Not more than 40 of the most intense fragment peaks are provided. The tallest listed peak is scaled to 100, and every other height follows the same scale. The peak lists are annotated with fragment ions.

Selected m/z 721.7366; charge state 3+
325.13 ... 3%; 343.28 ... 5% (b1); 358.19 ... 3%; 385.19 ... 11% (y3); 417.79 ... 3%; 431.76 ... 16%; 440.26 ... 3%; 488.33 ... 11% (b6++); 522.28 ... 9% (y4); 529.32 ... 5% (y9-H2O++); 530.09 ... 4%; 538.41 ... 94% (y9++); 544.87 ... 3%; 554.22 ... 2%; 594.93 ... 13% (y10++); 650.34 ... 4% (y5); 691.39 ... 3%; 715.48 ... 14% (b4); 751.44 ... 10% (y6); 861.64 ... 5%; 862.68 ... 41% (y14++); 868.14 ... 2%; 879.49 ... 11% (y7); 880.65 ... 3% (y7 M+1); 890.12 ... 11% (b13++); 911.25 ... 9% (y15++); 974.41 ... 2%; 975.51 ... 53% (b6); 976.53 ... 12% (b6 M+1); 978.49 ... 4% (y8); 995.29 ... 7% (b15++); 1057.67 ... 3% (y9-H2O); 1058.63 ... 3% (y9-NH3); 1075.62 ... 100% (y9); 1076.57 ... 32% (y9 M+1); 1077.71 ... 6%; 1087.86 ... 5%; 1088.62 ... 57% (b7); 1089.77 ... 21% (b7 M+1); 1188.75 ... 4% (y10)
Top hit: [+229.1629]-IPC[+57.0215]DFLIPVQTQHPIR (99%)
Mods: a TMT 6/10/11-plex tag on the N-terminus and carbamidomethylation on C3
Molecular formula: C96[13C]4H160N25[15N]O25S
Share of listed intensity explained: 90%
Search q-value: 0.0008
Source protein: Glucose-6-phosphate isomerase (GPI, P06744)
Taxon: Homo sapiens
Specificity: one end was not made by the enzyme
Stretches of unproven order: C3-D4, F5-L6, P14-I15

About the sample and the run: Species of origin: Homo sapiens. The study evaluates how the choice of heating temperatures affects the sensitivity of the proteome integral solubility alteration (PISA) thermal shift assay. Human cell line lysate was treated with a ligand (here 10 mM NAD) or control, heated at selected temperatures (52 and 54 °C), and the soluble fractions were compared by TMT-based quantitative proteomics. Sample details: material: cell line lysate. Proteins were subjected to digestion with trypsin. Recorded with CID fragmentation (instrument: Orbitrap Fusion). Fragment m/z values are accurate only to about 0.5.